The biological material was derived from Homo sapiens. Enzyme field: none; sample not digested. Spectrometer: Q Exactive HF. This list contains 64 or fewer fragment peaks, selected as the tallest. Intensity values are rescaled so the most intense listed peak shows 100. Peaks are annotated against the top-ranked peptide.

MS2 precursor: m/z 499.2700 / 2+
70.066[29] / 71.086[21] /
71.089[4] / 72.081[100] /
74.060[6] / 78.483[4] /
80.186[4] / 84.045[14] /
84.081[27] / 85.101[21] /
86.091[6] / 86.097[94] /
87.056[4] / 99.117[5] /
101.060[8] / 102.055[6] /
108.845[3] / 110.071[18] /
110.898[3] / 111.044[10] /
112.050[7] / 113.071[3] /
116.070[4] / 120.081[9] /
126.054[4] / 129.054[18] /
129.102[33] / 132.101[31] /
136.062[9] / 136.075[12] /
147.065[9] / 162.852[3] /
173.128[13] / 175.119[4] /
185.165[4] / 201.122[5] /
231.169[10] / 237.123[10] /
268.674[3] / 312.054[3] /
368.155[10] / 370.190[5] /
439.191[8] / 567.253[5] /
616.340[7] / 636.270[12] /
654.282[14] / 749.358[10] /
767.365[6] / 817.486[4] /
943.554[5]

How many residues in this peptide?
Number of residues: 9.

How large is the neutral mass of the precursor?
With 1.00728 as the proton mass, (m/z − 1.00728) × 2 = 996.525 Da.

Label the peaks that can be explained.
* 132.101 = y1 +L
* 231.169 = y2 +V
* 368.155 = b3 +TEH
* 439.191 = b4 +A
* 567.253 = b5 +Q
* 654.282 = b6 +S
* 767.365 = b7 +L
* 636.270 = b6-H2O
* 749.358 = b7-H2O
* 74.060 = a1
* 173.128 = internal SL-CO
* 201.122 = internal SL
* 72.081 = immonium V
* 84.045 = immonium E-H2O
* 86.097 = immonium L/I
* 102.055 = immonium E
* 110.071 = immonium H

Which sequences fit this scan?
TEHAQSLVL
Match probability: 0.99

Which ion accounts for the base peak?
m/z 72.081 is assigned as immonium V, that is, the immonium ion of valine.

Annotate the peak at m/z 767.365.
That's b7 at m/z 767.365, in other words the first 7 residues (TEHAQSL), charge 1+.

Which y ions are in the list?
y1 and y2.